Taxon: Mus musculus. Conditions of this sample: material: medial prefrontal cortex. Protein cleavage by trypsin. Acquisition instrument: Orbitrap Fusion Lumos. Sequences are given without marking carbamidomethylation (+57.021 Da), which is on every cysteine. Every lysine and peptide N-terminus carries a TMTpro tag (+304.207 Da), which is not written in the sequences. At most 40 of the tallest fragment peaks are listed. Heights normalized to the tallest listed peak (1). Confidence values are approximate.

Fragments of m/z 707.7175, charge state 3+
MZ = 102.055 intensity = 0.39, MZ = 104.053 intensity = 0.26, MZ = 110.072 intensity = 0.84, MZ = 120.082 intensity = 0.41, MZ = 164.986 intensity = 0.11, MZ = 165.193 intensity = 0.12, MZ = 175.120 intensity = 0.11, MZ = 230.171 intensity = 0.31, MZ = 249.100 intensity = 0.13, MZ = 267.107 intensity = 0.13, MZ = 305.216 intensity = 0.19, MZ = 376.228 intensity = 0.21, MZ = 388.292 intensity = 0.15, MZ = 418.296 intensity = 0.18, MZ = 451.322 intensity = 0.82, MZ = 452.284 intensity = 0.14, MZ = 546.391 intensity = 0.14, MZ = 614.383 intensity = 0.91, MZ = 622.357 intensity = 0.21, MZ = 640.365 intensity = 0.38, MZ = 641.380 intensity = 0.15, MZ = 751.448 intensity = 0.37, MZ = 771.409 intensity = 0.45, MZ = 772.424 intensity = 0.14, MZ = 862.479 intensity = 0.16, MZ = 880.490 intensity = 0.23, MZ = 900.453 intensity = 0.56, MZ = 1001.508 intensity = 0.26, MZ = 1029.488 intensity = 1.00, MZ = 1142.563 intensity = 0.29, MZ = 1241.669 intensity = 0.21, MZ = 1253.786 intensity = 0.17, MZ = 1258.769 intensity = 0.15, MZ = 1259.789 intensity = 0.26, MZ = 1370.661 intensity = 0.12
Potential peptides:
1. FSTMEELVEHYK (confidence 99%)
Mods: only the fixed ones; Molecular formula: C84[13C]14H151N17[15N]4O28S; Calculated mass: 2120.1109 Da; Error: +9.3 ppm; Explained intensity: 75%; Backbone bonds with an ion: 10 of 11; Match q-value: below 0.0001; Order not shown by the fragments: S2-T3
Explained peaks: 451.322 [y1], 614.383 [y2], 751.448 [y3], 376.228 [y3 2+], 880.490 [y4], 452.284 [b1], 640.365 [b3], 771.409 [b4], 900.453 [b5], 1029.488 [b6], 1142.563 [b7], 1370.661 [b9], 862.479 [y4-H2O], 622.357 [b3-H2O], 102.055 [imm(E)], 104.053 [imm(M)], 110.072 [imm(H)], 120.082 [imm(F)], 305.216 [whole tag]